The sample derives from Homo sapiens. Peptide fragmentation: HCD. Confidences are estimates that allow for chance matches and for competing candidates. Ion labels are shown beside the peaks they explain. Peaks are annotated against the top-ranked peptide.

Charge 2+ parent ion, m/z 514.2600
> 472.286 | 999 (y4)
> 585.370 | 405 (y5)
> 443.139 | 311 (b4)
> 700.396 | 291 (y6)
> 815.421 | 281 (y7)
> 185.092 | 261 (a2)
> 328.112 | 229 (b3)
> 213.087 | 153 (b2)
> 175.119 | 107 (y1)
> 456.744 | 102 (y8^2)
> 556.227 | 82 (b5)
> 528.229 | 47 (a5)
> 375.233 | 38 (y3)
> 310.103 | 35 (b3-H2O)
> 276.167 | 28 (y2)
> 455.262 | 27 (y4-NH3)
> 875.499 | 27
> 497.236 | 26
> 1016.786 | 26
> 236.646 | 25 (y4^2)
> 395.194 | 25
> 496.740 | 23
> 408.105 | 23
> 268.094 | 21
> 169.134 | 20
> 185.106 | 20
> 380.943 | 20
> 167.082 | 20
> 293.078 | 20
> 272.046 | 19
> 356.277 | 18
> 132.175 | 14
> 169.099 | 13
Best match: DPDDLPVTR [good]
Theoretical neutral mass: 1026.4982 Da; Precursor mass error: +7.1 ppm; Intensity explained: 91%; Taxon: Homo sapiens